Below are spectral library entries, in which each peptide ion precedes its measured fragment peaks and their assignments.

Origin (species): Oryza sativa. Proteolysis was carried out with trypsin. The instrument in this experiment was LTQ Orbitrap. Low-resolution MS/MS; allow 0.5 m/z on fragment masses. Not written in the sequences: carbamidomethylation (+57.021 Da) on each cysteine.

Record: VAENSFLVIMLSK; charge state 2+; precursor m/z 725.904
234.2 <0.37> y2
237.1 <0.14>
324.4 <0.15>
352.2 <0.18>
367.1 <0.12>
371.9 <0.20>
417.5 <0.16>
427.5 <0.15>
432.2 <0.21>
460.3 <0.11>
478.3 <0.39> y4
483.3 <0.13>
498.3 <0.13>
501.1 <0.12> b5
566.2 <0.23>
577.3 <0.18>
591.2 <1.00> y5
611.2 <0.13>
631.4 <0.13>
641.0 <0.30> y11^2
669.0 <0.15>
679.1 <0.24>
679.8 <0.34>
680.5 <0.42>
681.3 <0.20>
688.7 <0.19>
690.2 <0.30> y6
691.7 <0.20>
699.0 <0.26>
707.5 <0.25>
708.5 <0.57>
709.5 <0.22>
744.3 <0.24> b7-NH3
764.6 <0.18>
770.7 <0.11>
778.5 <0.16>
817.5 <0.14>
825.2 <0.18>
842.9 <0.71>
860.2 <0.25> b8
950.4 <0.48> y8
965.1 <0.17>
973.2 <0.54> b9
987.4 <0.15>
995.4 <0.18>
1005.4 <0.26>
1037.6 <0.51> y9
1103.1 <0.13>
1104.0 <0.13>
1151.4 <0.39> y10
1199.7 <0.26>
1263.7 <0.13>
1304.4 <0.25> b12
ID confidence: 99%

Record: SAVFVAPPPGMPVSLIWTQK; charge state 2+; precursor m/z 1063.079
387.1 <0.02> b4-H2O
404.7 <0.01>
458.2 <0.02>
476.2 <0.01>
480.1 <0.01>
486.3 <0.03> b5-H2O
504.3 <0.01>
530.4 <0.01>
547.4 <0.01>
556.7 <0.01>
557.3 <0.05> b6-H2O
562.3 <0.02> y4
575.2 <0.11> b6
672.3 <0.02>
678.9 <0.02>
727.7 <0.07> y13^2
776.0 <0.73> y14^2
783.0 <0.01>
811.6 <0.10> y15^2
861.0 <0.01>
875.6 <0.02>
934.4 <0.04> y17^2
935.2 <0.01>
1036.4 <0.01>
1045.6 <0.01>
1071.6 <0.01> y9
1250.2 <0.02>
1356.4 <0.01>
1357.3 <0.02>
1404.7 <0.01>
1450.6 <0.03> b15
1453.3 <0.02>
1453.9 <0.07> y13
1454.8 <0.02> y13 isotope
1550.8 <1.00> y14
1551.8 <0.20> y14 isotope
1563.5 <0.04>
1621.7 <0.11> y15
1622.8 <0.02> y15 isotope
1749.7 <0.02> b17
ID confidence: 99%

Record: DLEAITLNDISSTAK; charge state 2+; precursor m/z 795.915
287.9 <0.08>
319.2 <0.05> y3
401.1 <0.16> a4
406.1 <0.11> y4
429.1 <0.09> b4
472.2 <0.25>
475.2 <0.07> y5-H2O
491.4 <0.05>
493.4 <0.09> y5
524.5 <0.05>
542.3 <0.23> b5
559.5 <0.05>
595.4 <0.08>
643.2 <0.05> b6
645.3 <0.30>
646.1 <0.62>
649.3 <0.06>
651.8 <0.10>
701.4 <0.05>
721.3 <0.07> y7
738.2 <0.18> b7-H2O or y14^2
742.3 <0.08>
756.5 <0.14> b7
757.4 <0.05> b7 isotope
762.5 <0.06>
763.1 <0.23>
777.0 <0.09>
778.0 <0.42>
783.2 <0.11>
786.8 <0.09> precursor-H2O^2
830.4 <0.05>
835.3 <0.34> y8
888.5 <0.07>
890.4 <0.05>
902.6 <0.06>
948.3 <0.21> y9
1002.3 <0.13>
1016.5 <0.07>
1028.4 <0.09>
1047.5 <1.00>
1048.6 <0.36>
1049.4 <0.48> y10
1080.4 <0.05> b10-H2O
1097.9 <0.14>
1098.6 <0.09> b10
1118.1 <0.17>
1118.8 <0.15>
1119.6 <0.15>
1162.3 <0.11> y11
1167.2 <0.06>
1185.3 <0.20> b11
1189.6 <0.15>
1190.6 <0.16>
1217.5 <0.07>
1233.6 <0.07> y12
1254.3 <0.06>
1272.4 <0.06> b12
1289.6 <0.61>
1290.5 <0.56>
1291.5 <0.08>
1330.5 <0.07>
1426.3 <0.06>
1443.3 <0.12>
1444.6 <0.06> b14
ID confidence: 99%